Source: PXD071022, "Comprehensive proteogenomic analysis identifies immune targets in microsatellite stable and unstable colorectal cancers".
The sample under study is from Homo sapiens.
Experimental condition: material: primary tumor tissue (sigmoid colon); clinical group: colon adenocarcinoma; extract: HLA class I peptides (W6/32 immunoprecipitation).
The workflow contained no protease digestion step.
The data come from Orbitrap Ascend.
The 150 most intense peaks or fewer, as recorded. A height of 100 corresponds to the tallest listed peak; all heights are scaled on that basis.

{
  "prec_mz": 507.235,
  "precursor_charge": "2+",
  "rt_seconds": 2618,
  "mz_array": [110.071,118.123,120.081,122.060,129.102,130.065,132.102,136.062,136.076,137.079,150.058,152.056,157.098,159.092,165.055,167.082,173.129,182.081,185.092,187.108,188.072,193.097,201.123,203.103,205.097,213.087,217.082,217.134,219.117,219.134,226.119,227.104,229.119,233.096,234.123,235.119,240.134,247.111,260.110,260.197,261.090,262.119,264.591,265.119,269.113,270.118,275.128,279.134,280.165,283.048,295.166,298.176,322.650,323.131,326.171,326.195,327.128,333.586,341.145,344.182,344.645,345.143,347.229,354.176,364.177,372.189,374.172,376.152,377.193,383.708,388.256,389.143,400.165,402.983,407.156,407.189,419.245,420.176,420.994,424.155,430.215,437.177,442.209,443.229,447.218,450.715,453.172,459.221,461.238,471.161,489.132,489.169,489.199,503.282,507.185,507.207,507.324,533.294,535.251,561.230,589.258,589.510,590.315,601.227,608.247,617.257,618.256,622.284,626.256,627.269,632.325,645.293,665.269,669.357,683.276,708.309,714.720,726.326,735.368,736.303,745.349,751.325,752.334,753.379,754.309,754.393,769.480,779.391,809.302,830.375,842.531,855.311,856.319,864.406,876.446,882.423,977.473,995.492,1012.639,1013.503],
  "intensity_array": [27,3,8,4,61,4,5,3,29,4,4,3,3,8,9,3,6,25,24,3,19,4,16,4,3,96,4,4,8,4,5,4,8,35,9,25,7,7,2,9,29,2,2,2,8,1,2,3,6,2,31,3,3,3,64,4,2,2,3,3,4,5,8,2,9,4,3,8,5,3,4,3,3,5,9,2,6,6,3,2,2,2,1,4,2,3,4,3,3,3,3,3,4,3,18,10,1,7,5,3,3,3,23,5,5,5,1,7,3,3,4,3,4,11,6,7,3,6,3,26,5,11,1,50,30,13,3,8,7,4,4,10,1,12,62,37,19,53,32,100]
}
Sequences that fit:
#1 MEYGGEKSL - 99%
Mods: none; Formula: C43H68N10O16S; Calculated monoisotopic mass: 1012.4535 Da; Backbone bonds with an ion: 7 of 8; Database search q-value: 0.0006; Protein: Lymphokine-activated killer T-cell-originated protein kinase (PBK, Q96KB5); Species: Homo sapiens; Measured neutral mass: 1012.455 Da
Labelled peaks:
| m/z | ion |
|---|---|
| 132.102 | y1 |
| 219.134 | y2 |
| 347.229 | y3 |
| 533.294 | y5 |
| 590.315 | y6 |
| 753.379 | y7 |
| 377.193 | y7^2 |
| 882.423 | y8 |
| 261.090 | b2 |
| 424.155 | b3 |
| 201.123 | y2-18 |
| 735.368 | y7-18 |
| 864.406 | y8-18 |
| 233.096 | a2 |
| 136.076 | imm. Y |
| 137.079 | imm. Y+i |
Likely interfering peptide: HPFEDGAKL, charge 2, m/z 507.26; its peaks: b2 235.119, y2 260.197, y4 388.256, y5 503.282, b5 626.256, y6 632.325, b6 683.276, y7 779.391, y8 876.446